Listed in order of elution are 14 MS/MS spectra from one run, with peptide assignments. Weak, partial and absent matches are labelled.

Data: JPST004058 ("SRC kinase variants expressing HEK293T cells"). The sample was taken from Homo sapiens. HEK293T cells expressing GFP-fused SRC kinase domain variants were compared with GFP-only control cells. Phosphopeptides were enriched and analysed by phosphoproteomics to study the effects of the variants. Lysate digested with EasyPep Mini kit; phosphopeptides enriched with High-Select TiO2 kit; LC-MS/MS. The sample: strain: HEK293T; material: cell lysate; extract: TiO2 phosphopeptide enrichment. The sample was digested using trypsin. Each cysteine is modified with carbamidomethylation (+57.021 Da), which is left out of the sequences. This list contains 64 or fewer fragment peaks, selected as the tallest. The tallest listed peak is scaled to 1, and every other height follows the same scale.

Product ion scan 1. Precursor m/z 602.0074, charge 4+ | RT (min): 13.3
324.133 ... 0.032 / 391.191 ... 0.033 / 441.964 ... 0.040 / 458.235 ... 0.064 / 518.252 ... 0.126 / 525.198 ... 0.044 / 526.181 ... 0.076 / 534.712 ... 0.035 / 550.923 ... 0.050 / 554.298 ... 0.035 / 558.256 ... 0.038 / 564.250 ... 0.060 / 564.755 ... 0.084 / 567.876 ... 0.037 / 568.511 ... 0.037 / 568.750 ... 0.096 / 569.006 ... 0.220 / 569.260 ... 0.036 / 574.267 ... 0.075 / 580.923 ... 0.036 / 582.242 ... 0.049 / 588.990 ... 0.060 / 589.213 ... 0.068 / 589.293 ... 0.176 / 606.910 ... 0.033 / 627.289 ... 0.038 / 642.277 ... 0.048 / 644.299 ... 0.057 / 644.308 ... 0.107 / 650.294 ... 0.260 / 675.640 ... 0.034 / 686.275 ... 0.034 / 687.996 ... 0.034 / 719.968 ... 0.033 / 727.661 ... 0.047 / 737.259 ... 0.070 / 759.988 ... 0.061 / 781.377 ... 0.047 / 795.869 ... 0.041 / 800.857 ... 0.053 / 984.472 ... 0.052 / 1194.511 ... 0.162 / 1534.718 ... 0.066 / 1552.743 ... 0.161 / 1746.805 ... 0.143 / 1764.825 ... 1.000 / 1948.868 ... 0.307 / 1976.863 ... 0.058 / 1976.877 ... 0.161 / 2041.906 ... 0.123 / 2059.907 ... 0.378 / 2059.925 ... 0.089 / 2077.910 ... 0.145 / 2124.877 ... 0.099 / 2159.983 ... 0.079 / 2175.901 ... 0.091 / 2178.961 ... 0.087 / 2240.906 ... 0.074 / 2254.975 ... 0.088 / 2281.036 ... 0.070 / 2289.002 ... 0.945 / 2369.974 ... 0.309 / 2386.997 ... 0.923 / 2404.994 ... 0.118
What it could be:
1. QTES[Phospho]DPDADRTTLNHADHSSK	weak, 55%
2. QT[Phospho]ESDPDADRTTLNHADHSSK	very weak, 20%
3. QTESDPDADRTT[Phospho]LNHADHSSK	very weak, 5%
The peaks do not settle the modification site.
Taxon: Homo sapiens
Fragment matches for the first candidate: 1764.825 [y16] | 1948.868 [y18-H3PO4] | 1552.743 [y14] | 2077.910 [y19-H3PO4] | 1746.805 [y16-H2O] | 518.252 [y14+++] | 2404.994 [parent] | 2175.901 [y19] | 2178.961 [y20-H3PO4] | 589.213 [b10-H2O++] | 458.235 [y4] | 644.299 [y6] | 627.289 [y17+++] | 324.133 [internal-HAD]

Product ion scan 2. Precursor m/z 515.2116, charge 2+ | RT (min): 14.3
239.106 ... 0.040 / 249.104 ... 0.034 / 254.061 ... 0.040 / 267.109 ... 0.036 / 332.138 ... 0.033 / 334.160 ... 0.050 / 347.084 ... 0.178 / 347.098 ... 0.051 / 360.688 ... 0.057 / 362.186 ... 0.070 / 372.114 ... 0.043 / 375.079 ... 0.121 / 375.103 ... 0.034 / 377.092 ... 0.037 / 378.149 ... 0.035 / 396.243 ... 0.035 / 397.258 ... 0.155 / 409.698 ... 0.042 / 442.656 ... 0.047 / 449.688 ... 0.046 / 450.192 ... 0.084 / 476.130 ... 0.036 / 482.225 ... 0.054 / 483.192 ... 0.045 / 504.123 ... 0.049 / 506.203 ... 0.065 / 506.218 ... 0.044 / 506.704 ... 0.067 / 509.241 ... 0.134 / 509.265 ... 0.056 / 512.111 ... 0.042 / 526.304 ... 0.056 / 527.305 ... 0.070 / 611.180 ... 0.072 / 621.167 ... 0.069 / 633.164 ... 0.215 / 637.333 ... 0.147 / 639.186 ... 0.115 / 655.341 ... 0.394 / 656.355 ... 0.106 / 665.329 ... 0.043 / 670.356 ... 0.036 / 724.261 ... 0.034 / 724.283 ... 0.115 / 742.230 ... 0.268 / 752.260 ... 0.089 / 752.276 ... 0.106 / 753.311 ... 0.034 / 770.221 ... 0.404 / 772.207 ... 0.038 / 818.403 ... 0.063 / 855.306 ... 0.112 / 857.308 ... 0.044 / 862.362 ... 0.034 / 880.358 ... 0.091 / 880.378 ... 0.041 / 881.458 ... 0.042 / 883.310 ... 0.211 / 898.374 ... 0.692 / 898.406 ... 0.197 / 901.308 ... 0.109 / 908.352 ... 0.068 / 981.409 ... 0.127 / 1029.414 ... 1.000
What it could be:
1. MY[Phospho]EEHLK	very strong, 99%
Modifications: phosphorylation on Y2
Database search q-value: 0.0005
Taxon: Homo sapiens
Residues whose order the peaks leave open: none
Fragment matches: 1029.414 [parent] | 898.374 [y6] | 770.221 [b5] | 655.341 [y5] | 742.230 [a5] | 633.164 [b4] | 883.310 [b6] | 347.084 [a2] | 397.258 [y3] | 637.333 [y5-H2O] | 509.241 [internal-EEHL] | 375.079 [b2] | 639.186 [internal-Y[Phospho]EEH] | 880.358 [y6-H2O] | 506.704 [parent-NH3++] | 506.203 [parent-H2O++] | 526.304 [y4] | 504.123 [b3] | 449.688 [y6++] | 476.130 [a3] | 267.109 [internal-EH]

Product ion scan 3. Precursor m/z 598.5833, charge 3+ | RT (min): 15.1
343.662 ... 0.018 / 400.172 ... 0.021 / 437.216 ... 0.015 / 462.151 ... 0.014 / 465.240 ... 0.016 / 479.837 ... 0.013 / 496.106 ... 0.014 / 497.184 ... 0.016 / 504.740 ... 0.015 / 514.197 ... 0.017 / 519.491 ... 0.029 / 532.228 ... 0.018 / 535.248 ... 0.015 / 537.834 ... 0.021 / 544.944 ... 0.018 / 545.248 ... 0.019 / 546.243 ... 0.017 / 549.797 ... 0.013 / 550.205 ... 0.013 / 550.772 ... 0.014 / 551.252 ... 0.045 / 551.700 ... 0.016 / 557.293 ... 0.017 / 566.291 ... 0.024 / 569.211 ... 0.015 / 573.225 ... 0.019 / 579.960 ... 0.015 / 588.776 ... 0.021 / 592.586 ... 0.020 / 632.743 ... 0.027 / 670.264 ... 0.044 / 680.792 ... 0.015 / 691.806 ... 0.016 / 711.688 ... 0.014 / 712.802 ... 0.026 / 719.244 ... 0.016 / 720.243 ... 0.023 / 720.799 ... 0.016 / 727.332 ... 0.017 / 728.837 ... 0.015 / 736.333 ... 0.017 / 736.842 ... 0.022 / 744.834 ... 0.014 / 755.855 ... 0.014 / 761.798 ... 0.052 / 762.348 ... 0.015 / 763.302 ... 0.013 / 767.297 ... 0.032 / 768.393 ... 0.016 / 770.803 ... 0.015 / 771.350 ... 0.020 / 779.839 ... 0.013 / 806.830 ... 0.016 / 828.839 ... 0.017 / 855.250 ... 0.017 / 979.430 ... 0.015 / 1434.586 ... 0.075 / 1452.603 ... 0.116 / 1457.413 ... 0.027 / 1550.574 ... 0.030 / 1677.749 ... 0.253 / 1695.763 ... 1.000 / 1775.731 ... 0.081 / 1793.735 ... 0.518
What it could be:
1. HSENETS[Phospho]DREDGLPK	weak, 60%
2. HSENET[Phospho]SDREDGLPK	very weak, 25%
The peaks do not settle the modification site.
Taxon: Homo sapiens
Fragment matches for the first candidate: 1793.735 [parent] | 1452.603 [b13-H3PO4] | 670.264 [b12-H3PO4++] | 767.297 [b7-H3PO4] | 1550.574 [b13] | 592.586 [parent-H2O+++] | 736.333 [y13-H3PO4++] | 828.839 [y14++] | 465.240 [y8++] | 720.799 [y12++] | 719.244 [b12++] | 779.839 [y14-H3PO4++]

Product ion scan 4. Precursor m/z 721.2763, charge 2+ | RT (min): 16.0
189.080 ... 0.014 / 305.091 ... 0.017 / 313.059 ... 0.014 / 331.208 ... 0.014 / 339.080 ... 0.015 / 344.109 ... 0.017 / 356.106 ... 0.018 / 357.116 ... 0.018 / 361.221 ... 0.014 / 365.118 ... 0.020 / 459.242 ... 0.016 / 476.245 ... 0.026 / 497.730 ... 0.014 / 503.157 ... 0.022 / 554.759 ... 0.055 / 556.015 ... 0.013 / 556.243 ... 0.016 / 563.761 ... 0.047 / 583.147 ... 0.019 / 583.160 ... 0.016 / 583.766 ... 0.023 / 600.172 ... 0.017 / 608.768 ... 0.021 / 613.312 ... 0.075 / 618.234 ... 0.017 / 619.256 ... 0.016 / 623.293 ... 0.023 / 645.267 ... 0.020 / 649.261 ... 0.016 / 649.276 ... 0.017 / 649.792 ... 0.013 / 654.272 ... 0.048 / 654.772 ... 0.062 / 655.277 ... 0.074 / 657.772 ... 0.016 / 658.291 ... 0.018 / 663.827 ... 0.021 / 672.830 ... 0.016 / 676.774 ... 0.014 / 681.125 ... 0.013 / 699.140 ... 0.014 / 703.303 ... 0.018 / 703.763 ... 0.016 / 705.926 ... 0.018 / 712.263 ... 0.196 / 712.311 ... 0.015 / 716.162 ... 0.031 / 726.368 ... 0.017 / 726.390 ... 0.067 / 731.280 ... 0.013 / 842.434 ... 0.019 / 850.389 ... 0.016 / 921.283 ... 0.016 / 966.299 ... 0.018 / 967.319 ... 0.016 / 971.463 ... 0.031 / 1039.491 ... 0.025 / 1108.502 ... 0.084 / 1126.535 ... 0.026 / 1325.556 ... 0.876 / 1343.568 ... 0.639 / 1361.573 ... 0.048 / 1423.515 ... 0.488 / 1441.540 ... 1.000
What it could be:
1. CGSS[Phospho]EDLHDSVR	strong, 85%
Modifications: phosphorylation on S4
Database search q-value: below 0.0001
Taxon: Homo sapiens
Residues whose order the peaks leave open: C1-S3, S4-D6, S10-R12
Fragment matches: 1441.540 [parent] | 712.263 [parent-H2O++] | 613.312 [y5] | 726.390 [y6] | 563.761 [y10-H3PO4++] | 716.162 [b6] | 1126.535 [y10-H3PO4] | 476.245 [y4] | 1039.491 [y9-H3PO4] | 503.157 [b5-H3PO4] | 966.299 [b8] | 305.091 [b3] | 361.221 [y3] | 731.280 [b7-H3PO4]

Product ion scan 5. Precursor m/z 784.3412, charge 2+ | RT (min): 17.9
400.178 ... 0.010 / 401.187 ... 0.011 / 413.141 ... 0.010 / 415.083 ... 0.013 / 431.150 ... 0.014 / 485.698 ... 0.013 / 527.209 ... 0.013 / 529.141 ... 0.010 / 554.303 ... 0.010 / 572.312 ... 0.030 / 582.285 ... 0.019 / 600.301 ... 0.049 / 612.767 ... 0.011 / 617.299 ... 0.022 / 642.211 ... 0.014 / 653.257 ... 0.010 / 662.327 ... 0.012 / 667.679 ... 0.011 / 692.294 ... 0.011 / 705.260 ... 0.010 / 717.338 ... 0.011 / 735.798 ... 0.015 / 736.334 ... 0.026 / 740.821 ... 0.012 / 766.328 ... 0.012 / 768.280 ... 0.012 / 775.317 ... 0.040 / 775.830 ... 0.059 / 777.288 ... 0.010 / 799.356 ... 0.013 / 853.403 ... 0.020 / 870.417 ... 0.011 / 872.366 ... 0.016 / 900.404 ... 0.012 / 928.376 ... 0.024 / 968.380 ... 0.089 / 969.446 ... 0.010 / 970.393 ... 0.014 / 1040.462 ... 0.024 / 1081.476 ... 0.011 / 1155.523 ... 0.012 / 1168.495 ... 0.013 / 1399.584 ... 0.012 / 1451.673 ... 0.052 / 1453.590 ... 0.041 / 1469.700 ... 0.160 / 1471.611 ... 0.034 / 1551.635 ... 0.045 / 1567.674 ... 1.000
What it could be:
1. APSGSSLPSS[Phospho]PGSNSR	moderate, 70%
2. APSGSSLPS[Phospho]SPGSNSR	very weak, 15%
The peaks do not settle the modification site.
Taxon: Homo sapiens
Fragment matches for the first candidate: 1567.674 [parent] | 968.380 [y9] | 775.830 [parent-NH3++] | 600.301 [b7] | 617.299 [y6] | 853.403 [b10-H3PO4] | 582.285 [b7-H2O] | 1168.495 [y11] | 1399.584 [y14] | 1081.476 [y10] | 400.178 [b5]

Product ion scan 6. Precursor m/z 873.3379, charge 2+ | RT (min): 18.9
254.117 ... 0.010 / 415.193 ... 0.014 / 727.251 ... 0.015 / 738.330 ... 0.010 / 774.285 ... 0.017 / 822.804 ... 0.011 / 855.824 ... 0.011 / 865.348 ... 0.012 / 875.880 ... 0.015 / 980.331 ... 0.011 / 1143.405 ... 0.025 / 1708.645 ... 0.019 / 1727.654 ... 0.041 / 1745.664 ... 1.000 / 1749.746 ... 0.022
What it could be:
1. TPDTSTYCY[Phospho]ETAEK	moderate, 65%
2. TPDTSTYCYET[Phospho]AEK	very weak, 10%
3. TPDTSTY[Phospho]CYETAEK	very weak, 10%
The peaks do not settle the modification site.
Taxon: Homo sapiens
Fragment matches for the first candidate: 1745.664 [parent] | 1143.405 [y8] | 774.285 [y12++] | 980.331 [y7] | 822.804 [y13++]

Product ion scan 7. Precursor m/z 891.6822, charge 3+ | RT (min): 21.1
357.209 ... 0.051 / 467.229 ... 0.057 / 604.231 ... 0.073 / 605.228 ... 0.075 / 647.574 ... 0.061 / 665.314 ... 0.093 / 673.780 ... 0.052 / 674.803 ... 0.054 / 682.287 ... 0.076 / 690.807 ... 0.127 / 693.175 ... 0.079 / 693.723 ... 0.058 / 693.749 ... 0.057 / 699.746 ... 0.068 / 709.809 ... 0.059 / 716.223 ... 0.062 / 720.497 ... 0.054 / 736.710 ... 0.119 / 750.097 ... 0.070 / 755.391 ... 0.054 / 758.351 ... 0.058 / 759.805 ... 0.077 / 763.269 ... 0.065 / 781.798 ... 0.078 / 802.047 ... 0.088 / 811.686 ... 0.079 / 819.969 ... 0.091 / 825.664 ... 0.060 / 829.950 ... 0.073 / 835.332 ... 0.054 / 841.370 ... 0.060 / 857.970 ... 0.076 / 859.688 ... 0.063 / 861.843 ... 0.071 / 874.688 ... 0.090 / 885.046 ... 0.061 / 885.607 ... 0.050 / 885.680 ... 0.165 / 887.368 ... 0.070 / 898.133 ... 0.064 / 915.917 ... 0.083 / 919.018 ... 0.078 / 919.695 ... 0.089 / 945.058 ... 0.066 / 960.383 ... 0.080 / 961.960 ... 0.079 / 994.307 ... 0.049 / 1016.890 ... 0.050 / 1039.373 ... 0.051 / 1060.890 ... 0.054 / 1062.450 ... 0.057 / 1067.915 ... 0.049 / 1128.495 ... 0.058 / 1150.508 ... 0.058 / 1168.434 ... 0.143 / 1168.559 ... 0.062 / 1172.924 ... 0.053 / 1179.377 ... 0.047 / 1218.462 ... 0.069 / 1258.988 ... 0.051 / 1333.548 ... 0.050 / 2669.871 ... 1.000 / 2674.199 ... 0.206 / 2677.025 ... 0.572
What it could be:
1. THVESCCEETY[Phospho]ETLDHGSEPGR	weak, 50%
Fragment matches: 885.680 [parent-H2O+++] | 1168.434 [y19++] | 467.229 [b4] | 1172.924 [b19++]

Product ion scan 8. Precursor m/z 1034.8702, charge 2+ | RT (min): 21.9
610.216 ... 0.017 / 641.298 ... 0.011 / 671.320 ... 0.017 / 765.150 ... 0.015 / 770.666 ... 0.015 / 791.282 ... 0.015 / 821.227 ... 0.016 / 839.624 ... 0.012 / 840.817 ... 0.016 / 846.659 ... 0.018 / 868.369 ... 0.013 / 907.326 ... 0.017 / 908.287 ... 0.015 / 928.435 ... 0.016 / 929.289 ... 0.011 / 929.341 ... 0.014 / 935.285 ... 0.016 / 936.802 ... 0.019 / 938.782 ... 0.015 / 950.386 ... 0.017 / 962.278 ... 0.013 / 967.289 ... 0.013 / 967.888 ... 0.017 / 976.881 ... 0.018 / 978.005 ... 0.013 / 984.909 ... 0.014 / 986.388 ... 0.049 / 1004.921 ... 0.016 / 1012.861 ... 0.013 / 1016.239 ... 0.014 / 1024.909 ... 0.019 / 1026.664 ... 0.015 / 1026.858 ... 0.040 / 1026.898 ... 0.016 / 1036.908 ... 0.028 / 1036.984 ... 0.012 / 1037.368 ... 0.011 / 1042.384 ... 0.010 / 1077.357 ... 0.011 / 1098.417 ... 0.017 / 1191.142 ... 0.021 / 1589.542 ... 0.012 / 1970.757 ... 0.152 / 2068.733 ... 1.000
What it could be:
1. NKASESSEQDY[Phospho]YS[Phospho]NMR	very weak, 10%
2. NKAS[Phospho]ESSEQDYYS[Phospho]NMR	very weak, 10%
3. NKAS[Phospho]ESSEQDY[Phospho]YSNMR	very weak, 10%
The peaks do not settle the modification site.
Fragment matches for the first candidate: 2068.733 [parent]

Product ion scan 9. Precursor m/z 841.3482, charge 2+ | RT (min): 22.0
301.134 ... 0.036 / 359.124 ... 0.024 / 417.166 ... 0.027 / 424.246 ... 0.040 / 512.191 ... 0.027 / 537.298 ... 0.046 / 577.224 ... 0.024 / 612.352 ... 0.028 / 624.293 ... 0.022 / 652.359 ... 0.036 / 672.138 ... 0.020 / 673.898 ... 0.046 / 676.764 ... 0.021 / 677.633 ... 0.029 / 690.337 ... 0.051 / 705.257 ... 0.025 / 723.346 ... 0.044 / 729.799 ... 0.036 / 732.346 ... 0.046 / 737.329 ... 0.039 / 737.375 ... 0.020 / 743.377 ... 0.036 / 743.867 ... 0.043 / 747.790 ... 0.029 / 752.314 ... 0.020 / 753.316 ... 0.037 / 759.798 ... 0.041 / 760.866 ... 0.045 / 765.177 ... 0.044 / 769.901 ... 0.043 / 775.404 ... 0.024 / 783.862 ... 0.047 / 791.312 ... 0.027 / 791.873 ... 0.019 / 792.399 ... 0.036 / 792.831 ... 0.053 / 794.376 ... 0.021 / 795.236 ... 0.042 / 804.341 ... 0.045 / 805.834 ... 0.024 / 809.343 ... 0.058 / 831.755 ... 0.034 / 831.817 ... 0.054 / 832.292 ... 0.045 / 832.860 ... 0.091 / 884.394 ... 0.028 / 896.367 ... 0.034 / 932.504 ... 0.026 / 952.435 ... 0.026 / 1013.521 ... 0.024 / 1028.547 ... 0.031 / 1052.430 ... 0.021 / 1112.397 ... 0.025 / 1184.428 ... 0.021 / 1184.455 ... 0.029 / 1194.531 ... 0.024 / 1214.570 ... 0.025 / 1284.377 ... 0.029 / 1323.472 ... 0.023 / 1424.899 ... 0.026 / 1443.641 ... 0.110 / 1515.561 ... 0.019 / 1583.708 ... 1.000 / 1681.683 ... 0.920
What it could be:
1. NEDEENTLSVDCTR	strong, 90%
Modifications: only the fixed ones
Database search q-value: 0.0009
Taxon: Homo sapiens
Residues whose order the peaks leave open: N1-D3, E5-T7, S9-R14
Fragment matches: 832.292 [b7] | 737.329 [y6] | 359.124 [b3] | 1194.531 [y10]

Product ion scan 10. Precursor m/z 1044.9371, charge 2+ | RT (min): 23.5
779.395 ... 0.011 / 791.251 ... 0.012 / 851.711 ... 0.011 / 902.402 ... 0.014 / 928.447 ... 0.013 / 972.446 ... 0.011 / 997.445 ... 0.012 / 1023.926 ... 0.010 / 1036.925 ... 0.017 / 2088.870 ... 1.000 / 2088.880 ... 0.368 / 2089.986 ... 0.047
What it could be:
1. DTYEETGLQGHPSQFS[Phospho]GR	very weak, 25%
2. DTYEETGLQGHPS[Phospho]QFSGR	very weak, 25%
3. DTY[Phospho]EETGLQGHPSQFSGR	very weak, 5%
The peaks do not settle the modification site.
Fragment matches for the first candidate: 2088.870 [parent]

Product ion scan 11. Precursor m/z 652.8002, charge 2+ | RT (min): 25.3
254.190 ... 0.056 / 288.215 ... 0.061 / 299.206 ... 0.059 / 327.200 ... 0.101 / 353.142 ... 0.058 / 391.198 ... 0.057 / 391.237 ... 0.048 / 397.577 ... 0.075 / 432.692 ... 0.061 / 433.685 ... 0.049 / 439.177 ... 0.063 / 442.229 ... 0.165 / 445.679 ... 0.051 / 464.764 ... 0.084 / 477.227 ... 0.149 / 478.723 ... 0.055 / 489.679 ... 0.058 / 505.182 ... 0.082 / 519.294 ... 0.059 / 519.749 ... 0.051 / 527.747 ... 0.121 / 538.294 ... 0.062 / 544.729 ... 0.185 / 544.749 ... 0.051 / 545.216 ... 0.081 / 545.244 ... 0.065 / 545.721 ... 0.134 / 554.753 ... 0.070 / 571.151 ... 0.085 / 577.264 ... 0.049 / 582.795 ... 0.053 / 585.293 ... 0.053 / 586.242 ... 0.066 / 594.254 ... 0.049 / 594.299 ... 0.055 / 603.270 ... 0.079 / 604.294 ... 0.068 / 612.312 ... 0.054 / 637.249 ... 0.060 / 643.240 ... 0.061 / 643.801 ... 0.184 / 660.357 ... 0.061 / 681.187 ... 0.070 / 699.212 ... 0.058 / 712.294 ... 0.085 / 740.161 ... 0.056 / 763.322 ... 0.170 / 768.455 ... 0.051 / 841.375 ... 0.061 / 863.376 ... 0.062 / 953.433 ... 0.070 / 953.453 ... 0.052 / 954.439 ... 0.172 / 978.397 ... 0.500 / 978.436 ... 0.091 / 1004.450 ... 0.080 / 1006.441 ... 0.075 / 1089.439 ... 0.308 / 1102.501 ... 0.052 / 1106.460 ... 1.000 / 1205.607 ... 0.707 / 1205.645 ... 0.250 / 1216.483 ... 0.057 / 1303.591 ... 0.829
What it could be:
1. VVQDTY[Phospho]QIMK	very strong, 98%
Modifications: phosphorylation on Y6
Taxon: Homo sapiens
Residues whose order the peaks leave open: T5-Y6, I8-K10
Fragment matches: 1106.460 [y8] | 978.397 [y7] | 1089.439 [y8-NH3] | 544.729 [y8-H2O++] | 643.801 [parent-H2O++] | 442.229 [b4] | 327.200 [b3] | 545.216 [y8-NH3++] | 603.270 [y9++] | 863.376 [y6] | 299.206 [a3] | 519.294 [y4] | 594.254 [y9-H2O++] | 391.237 [y3]

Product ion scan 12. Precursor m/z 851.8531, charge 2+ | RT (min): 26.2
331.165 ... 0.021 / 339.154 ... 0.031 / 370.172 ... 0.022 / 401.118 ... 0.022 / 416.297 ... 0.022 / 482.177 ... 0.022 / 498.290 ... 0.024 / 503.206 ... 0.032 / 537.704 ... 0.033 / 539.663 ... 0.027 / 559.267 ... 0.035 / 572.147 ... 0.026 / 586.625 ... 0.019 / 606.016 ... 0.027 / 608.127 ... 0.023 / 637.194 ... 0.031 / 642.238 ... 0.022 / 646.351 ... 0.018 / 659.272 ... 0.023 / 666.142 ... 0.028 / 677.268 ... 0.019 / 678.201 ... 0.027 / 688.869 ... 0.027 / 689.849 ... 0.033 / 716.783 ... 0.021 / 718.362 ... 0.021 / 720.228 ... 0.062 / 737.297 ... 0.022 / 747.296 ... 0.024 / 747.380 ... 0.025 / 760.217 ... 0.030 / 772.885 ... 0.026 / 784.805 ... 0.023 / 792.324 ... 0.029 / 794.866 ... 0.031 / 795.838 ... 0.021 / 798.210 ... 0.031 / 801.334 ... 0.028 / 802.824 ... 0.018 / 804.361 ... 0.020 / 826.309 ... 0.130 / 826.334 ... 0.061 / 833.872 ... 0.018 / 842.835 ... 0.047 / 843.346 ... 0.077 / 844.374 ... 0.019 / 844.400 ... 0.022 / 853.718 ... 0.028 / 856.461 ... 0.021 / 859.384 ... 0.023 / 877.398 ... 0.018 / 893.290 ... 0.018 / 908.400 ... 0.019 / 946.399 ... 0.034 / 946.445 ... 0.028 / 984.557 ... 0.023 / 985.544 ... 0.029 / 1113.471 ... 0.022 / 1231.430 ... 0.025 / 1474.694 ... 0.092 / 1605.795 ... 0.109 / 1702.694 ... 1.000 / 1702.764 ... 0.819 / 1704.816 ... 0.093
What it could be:
1. TQTGDSSSISSFSY[Phospho]R	weak, 55%
2. TQTGDSSSISSFS[Phospho]YR	very weak, 15%
3. TQTGDSSSISS[Phospho]FSYR	very weak, 10%
4. TQTGDSSSIS[Phospho]SFSYR	very weak, 5%
The peaks do not settle the modification site.
Taxon: Homo sapiens
Fragment matches for the first candidate: 1702.694 [parent] | 826.309 [y6] | 843.346 [parent-NH3++] | 842.835 [parent-H2O++] | 946.399 [b10-H2O] | 503.206 [b5] | 792.324 [y14-H2O++] | 801.334 [y14++] | 859.384 [b9-H2O] | 659.272 [b7-H2O] | 401.118 [y2-NH3] | 370.172 [b4-H2O] | 737.297 [y13++] | 1113.471 [y9] | 331.165 [b3] | 677.268 [b7] | 877.398 [b9]

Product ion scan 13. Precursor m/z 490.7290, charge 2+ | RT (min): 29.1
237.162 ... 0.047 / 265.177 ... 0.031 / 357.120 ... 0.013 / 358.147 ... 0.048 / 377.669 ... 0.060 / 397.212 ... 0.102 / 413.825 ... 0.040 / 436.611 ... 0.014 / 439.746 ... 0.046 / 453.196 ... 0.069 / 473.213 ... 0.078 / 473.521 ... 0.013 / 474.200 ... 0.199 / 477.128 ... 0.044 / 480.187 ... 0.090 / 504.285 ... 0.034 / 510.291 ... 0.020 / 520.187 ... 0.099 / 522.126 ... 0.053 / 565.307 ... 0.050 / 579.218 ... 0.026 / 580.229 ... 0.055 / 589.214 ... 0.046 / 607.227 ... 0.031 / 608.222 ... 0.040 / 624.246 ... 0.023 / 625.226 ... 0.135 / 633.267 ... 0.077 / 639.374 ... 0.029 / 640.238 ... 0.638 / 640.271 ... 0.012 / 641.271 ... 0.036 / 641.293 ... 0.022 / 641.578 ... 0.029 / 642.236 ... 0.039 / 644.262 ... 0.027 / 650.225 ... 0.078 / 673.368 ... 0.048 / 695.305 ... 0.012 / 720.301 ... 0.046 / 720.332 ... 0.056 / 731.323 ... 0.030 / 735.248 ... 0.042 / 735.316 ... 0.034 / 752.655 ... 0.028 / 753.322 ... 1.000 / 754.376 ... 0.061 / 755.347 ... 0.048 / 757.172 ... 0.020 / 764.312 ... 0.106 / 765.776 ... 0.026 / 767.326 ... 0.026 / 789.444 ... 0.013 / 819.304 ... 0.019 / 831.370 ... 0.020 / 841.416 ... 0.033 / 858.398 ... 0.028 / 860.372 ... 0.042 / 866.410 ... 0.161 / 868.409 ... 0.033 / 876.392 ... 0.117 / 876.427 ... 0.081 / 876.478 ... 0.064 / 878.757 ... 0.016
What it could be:
1. NLLY[Phospho]YSK	moderate, 70%
2. NLLYY[Phospho]SK	very weak, 25%
The peaks do not settle the modification site.
Taxon: Homo sapiens
Fragment matches for the first candidate: 753.322 [y5] | 640.238 [y4] | 866.410 [y6] | 397.212 [y3] | 520.187 [internal-LY[Phospho]Y] | 633.267 [internal-LLY[Phospho]Y] | 735.316 [y5-H2O] | 357.120 [internal-LY[Phospho]]

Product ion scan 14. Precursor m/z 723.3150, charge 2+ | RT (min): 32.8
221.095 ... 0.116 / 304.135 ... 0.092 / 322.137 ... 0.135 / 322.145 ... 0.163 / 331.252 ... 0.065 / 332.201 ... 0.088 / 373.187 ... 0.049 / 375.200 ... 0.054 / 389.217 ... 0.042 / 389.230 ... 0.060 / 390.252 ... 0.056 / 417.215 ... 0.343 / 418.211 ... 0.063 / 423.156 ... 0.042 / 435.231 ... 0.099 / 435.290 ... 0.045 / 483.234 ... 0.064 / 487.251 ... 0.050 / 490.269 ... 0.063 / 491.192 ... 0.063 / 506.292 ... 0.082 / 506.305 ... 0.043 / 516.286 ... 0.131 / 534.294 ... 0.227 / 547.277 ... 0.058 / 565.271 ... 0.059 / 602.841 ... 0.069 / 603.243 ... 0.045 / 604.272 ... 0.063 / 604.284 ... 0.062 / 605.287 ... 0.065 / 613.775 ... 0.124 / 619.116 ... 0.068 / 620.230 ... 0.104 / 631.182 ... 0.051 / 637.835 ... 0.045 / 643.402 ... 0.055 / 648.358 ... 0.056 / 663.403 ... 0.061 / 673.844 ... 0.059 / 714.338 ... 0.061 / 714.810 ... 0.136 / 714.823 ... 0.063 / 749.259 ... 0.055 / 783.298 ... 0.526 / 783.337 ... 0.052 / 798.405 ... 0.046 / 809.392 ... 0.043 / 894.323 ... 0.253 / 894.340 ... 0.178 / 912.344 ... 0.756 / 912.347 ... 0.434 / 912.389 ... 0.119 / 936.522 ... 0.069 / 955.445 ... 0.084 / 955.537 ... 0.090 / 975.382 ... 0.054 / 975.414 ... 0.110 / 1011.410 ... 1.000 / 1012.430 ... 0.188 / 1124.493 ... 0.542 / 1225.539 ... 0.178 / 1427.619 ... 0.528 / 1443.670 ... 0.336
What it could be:
1. GYTLVEYETY[Phospho]K	very strong, 99%
Modifications: phosphorylation on Y10
Taxon: Homo sapiens
Residues whose order the peaks leave open: G1-Y2, T9-K11
Fragment matches: 1011.410 [y7] | 912.344 [y6] | 1124.493 [y8] | 783.298 [y5] | 417.215 [b4-H2O] | 894.323 [y6-H2O] | 534.294 [b5] | 1225.539 [y9] | 714.810 [parent-NH3++] | 322.137 [b3] | 516.286 [b5-H2O] | 221.095 [b2] | 620.230 [y4] | 435.231 [b4] | 955.445 [b8] | 491.192 [y3] | 604.272 [y9-H2O++]